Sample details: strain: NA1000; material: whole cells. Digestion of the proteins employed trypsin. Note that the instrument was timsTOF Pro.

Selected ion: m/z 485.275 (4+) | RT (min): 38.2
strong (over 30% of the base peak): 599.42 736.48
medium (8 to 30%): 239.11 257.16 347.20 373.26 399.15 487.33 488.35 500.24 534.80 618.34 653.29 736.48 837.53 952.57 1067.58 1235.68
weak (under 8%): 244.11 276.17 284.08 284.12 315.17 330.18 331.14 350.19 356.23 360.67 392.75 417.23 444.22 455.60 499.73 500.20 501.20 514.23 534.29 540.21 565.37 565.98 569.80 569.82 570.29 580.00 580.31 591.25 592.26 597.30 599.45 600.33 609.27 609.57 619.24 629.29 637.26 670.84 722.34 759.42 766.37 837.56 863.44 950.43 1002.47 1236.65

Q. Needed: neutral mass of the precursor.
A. 1937.071 Da, i.e. (m/z − 1.00728) × 4.

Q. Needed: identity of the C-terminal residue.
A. Residue: arginine (R).

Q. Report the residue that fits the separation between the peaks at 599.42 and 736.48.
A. With a residue mass of 137.06, histidine (H) matches the gap of 137.06.

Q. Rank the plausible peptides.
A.
1) LSIGGFKPADDTHLLVVR	very strong

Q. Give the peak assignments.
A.
* 239.11 = internal-TH
* 257.16 = y2-NH3
* 276.17 = internal-FK
* 284.12 = internal-PAD
* 315.17 = internal-SIGG
* 356.23 = y3-NH3
* 373.26 = y3
* 399.15 = internal-PADD
* 500.20 = internal-PADDT
* 534.29 = y9^2
* 569.82 = y10^2
* 580.00 = y16^3
* 599.42 = y5
* 618.34 = y11^2
* 637.26 = internal-PADDTH
* 736.48 = y6
* 837.53 = y7
* 952.57 = y8
* 1067.58 = y9
* 1235.68 = y11

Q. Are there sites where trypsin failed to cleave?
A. Missed sites: 0.

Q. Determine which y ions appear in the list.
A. y3, y5, y6, y7, y8, y9, y10, y11 and y16.

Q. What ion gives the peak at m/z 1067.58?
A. Ion: y9. m/z: 1067.58. Corresponds to the last 9 residues (DDTHLLVVR), charge 1+.